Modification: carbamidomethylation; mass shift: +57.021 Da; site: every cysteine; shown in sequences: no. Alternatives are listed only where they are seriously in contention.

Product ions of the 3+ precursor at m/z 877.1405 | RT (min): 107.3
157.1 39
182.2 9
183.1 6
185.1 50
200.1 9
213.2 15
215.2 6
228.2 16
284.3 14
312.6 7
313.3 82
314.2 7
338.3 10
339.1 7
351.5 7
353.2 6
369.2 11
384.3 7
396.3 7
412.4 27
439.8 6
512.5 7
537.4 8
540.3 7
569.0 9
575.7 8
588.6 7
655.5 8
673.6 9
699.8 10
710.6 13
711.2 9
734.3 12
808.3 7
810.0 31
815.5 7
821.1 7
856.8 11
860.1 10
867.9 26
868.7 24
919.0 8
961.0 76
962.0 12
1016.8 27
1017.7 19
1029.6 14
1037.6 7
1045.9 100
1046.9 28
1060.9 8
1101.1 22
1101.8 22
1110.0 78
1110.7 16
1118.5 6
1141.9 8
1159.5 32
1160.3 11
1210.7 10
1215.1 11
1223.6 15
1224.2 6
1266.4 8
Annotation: y12^2 = 673.6; y15^2 = 867.9; y18^2 = 1045.9; y19^2 = 1110.0; y21^2 = 1223.6; b2 = 185.1; b3 = 313.3; b4 = 412.4; b5 = 540.3; b7 = 710.6; y9-NH3 = 1029.6; a4 = 384.3; a2 or y1-H2O = 157.1; y10 or y20^2 = 1159.5
First choice: ALQVQGIWFQLVSIAEQNAAMRR
Confidence: probable
Also possible: none found
Formula: C117H189N35O32S
Calculated monoisotopic mass: 2628.3959 Da
Explained intensity: 44%
Bonds covered: 7 of 22
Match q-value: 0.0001
Protein: Phosphoenolpyruvate carboxylase (ppc, A0A1S1P929)
Species: Methylorubrum extorquens
Stretches of unproven order: A1-L2, G6-I7, F9-L11, V12-R23

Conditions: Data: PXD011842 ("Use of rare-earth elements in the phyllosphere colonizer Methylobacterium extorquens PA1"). Derived from Methylorubrum extorquens PA1. Experimental condition: strain: PA1; material: bacterial cells. The peptides result from digestion with trypsin. How were the spectra acquired? On Orbitrap Fusion, using HCD. Expect fragment mass errors of up to 0.5 m/z.